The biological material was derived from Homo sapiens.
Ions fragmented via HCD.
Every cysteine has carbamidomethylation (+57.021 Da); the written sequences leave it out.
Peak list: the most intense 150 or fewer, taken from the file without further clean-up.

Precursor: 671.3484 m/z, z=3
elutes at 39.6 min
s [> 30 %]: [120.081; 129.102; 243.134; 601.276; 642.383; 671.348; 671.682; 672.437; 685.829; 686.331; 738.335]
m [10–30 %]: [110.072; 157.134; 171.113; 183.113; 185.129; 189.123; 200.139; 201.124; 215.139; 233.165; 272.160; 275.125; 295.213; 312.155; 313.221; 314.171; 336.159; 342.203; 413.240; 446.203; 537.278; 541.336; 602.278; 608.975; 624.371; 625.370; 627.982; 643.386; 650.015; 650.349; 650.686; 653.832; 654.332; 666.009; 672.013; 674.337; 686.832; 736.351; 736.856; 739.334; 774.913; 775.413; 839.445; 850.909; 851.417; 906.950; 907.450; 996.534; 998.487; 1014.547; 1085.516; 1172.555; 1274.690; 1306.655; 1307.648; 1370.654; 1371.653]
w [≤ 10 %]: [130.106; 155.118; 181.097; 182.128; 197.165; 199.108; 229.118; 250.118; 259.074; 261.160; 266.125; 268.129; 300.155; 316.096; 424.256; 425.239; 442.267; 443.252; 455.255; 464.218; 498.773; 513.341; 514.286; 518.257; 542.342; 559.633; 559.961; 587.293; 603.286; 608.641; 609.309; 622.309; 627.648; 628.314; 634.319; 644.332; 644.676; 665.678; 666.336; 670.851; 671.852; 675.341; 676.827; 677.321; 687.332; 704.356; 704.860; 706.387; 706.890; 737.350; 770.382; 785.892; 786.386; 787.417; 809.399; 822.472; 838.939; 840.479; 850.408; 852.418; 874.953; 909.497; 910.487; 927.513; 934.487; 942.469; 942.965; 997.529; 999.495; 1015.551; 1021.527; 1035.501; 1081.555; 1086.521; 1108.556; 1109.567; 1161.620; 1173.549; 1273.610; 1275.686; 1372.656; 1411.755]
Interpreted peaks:
189.123	y2
336.159	y3
464.218	y4
601.276	y5
738.335	y6
851.417	y7
998.487	y8
1085.516	y9
1172.555	y10
1273.610	y11
1370.654	y12
685.829	y12 2+
736.351	y13 2+
785.892	y14 2+
850.408	y15 2+
906.950	y16 2+
942.469	y17 2+
200.139	b2
313.221	b3
442.267	b4
541.336	b5
642.383	b6
840.479	b8
927.513	b9
1014.547	b10
1161.620	b11
1274.690	b12
1411.755	b13
706.387	b13 2+
774.913	b14 2+
838.939	b15 2+
171.113	y2-H2O
272.160	y3-CH4SO
537.278	y5-CH4SO
674.337	y6-CH4SO
787.417	y7-CH4SO
934.487	y8-CH4SO
1021.527	y9-CH4SO
1108.556	y10-CH4SO
1306.655	y12-CH4SO
653.832	y12-CH4SO 2+
676.827	y12-H2O 2+
704.356	y13-CH4SO 2+
874.953	y16-CH4SO 2+
182.128	b2-H2O
183.113	b2-NH3
295.213	b3-H2O
424.256	b4-H2O
425.239	b4-NH3
624.371	b6-H2O
822.472	b8-H2O
909.497	b9-H2O
910.487	b9-NH3
455.255	b9-H2O 2+
996.534	b10-H2O
498.773	b10-H2O 2+
513.341	a5
650.015	parent-CH4SO 3+
665.678	parent-NH3 3+
671.348	parent 3+
157.134	internal AL-CO
181.097	internal TP-H2O
185.129	internal AL
199.108	internal TP
201.124	internal VT
215.139	internal LE-CO
229.118	internal EV
233.165	internal FL-CO
243.134	internal LE
261.160	internal FL
266.125	internal HQ
275.125	internal HH
300.155	internal TPT
314.171	internal ALE
342.203	internal LEV
413.240	internal ALEV
443.252	internal LEVT
110.072	imm H
120.081	imm F
542.342	b5 isotope
602.278	y5 isotope
603.286	y5 2nd isotope
625.370	b6-H2O isotope
643.386	b6 isotope
650.349	parent-CH4SO 3+ isotope
650.686	parent-CH4SO 3+ 2nd isotope
654.332	y12-CH4SO 2+ isotope
666.009	parent-NH3 3+ isotope
671.682	parent 3+ isotope
672.013	parent 3+ 2nd isotope
675.341	y6-CH4SO isotope
686.331	y12 2+ isotope
686.832	y12 2+ 2nd isotope
687.332	y12 2+ 3rd isotope
704.860	y13-CH4SO 2+ isotope
706.890	b13 2+ isotope
736.856	y13 2+ isotope
739.334	y6 isotope
775.413	b14 2+ isotope
786.386	y14 2+ isotope
839.445	b15 2+ isotope
850.909	y15 2+ isotope
852.418	y7 isotope
907.450	y16 2+ isotope
942.965	y17 2+ isotope
997.529	b10-H2O isotope
999.495	y8 isotope
1015.551	b10 isotope
1086.521	y9 isotope
1109.567	y10-CH4SO isotope
1173.549	y10 isotope
1275.686	b12 isotope
1307.648	y12-CH4SO isotope
1371.653	y12 isotope
1372.656	y12 2nd isotope
Candidate: KALEVTPTSSFLHHQM(ox)GL - 0.99
Intensity explained: 81%; Bond coverage: 16 of 17; Protein: Interferon-induced protein with tetratricopeptide repeats 5 (IFIT5, Q13325); Stretches of unproven order: G17-L18